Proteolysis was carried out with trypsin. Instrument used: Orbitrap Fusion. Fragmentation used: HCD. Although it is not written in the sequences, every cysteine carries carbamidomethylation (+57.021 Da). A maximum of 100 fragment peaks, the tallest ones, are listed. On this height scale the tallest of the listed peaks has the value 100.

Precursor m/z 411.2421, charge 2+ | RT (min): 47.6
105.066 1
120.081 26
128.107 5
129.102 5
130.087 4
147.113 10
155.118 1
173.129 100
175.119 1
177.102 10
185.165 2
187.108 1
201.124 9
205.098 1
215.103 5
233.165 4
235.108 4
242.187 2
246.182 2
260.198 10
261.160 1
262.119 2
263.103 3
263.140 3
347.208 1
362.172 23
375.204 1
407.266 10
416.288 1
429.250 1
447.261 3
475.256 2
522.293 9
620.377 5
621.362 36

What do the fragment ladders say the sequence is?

A neutral mass of 820.470 Da follows from the precursor at m/z 411.2421 with charge 2+.

Reading the y ions from the C-terminus, with water plus a proton (19.018) as the start:
y1 147.113: +128.095 = K
y2 260.198: +113.085 = L/I
y3 407.266: +147.068 = F
y4 522.293: +115.027 = D
y5 621.362: +99.069 = V
What remains between the final y ion and the whole peptide (MH+)? 200.11 = a gap that fits L/I + S, or T + V (order open)

Combined: <200.11>VDFLK. These steps give only the mass of each gap. L stands for leucine or isoleucine, which have the same mass.

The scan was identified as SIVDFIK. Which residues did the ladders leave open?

200.11 = SI (calculated 200.116)
Peptide mass: 820.469 Da (calculated).

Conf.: 0.98
Peak labels: a2 173.129 | y5 621.362 | imm(F) 120.081 | internal-VDF 362.172 | y1 147.113 | y2 260.198 | y3 407.266 | y4 522.293 | b2 201.124 | y1-H2O 129.102 | internal-VD 215.103 | internal-FI-CO 233.165 | y1-NH3 130.087 | internal-DF-CO 235.108 | internal-DF 263.103 | internal-IVDF 475.256 | y2-H2O 242.187 | internal-VD-CO 187.108 | internal-FI 261.160